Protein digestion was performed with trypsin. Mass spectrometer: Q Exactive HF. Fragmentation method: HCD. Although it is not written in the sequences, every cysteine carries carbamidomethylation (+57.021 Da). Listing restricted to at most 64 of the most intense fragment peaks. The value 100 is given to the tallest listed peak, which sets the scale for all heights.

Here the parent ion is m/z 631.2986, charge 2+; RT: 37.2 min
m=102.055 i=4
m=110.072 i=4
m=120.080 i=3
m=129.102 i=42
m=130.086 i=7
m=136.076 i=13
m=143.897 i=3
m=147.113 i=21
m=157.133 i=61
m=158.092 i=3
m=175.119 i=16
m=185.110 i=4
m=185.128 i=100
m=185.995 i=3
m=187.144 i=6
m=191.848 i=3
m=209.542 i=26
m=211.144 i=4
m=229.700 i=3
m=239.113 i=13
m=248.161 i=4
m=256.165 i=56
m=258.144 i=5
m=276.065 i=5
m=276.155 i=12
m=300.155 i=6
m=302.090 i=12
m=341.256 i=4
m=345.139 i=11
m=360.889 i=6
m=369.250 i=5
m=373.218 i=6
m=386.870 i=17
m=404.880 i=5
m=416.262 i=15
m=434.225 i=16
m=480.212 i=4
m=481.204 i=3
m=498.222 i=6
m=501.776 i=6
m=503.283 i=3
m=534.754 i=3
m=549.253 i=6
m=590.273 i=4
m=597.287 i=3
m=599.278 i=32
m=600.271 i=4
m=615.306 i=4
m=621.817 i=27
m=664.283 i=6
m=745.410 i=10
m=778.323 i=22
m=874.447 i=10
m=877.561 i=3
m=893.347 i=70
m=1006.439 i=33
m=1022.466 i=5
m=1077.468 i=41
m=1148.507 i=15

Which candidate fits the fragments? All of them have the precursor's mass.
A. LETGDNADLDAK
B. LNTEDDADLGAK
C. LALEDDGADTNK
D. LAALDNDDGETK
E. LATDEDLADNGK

The peptide is LAALDNDDGETK (D). How many b and y ions match? 2 for A, 3 for B, 4 for C, 13 for D and 4 for E.

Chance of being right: 99%
Assigned peaks: b2 = 185.128; y8 = 893.347; a2 = 157.133; b3 = 256.165; y1-H2O = 129.102; y10 = 1077.468; y9 = 1006.439; y7 = 778.323; y1 = 147.113; y4 = 434.225; y11 = 1148.507; y1-NH3 = 130.086; y5 = 549.253; y6 = 664.283; int. ALD = 300.155; b4 = 369.250; y2 = 248.161; a4 = 341.256; immonium E = 102.055